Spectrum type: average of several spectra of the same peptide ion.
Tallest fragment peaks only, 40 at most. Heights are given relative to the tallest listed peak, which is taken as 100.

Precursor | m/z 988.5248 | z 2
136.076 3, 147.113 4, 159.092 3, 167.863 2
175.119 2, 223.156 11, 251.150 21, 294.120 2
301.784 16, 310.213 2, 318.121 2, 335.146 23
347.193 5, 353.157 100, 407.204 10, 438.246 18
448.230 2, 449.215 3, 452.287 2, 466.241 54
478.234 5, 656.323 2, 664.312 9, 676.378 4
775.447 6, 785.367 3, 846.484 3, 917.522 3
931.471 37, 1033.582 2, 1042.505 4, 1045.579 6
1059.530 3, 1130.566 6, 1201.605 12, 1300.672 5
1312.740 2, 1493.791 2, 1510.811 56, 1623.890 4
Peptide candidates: {"SQHLPLVAAQPGIWMAEK": "99%"}
Chemical formula: C90H142N24O24S
Intensity explained: 91%
Bond coverage: 11 of 17
Protein: Enterobactin synthase component F (entF, P11454)
Location: 2-19
Organism: Escherichia coli
Fragment ions: 147.113 [y1], 159.092 [W immonium], 223.156 [internal HL-CO], 251.150 [internal HL], 310.213 [internal PLV], 335.146 [b3-H2O], 347.193 [y3], 353.157 [b3], 438.246 [a4], 448.230 [b4-H2O], 449.215 [b4-NH3], 452.287 [internal PLVAA], 466.241 [b4], 478.234 [y4], 656.323 [internal PGIWMA], 664.312 [y5], 676.378 [b6], 775.447 [b7], 846.484 [b8], 917.522 [b9], 931.471 [y8], 1042.505 [y9-NH3], 1045.579 [b10], 1059.530 [y9], 1130.566 [y10], 1201.605 [y11], 1300.672 [y12], 1312.740 [b13], 1493.791 [y14-NH3], 1510.811 [y14], 1623.890 [y15]

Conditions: The biological material was derived from Escherichia coli. Fragmented by HCD.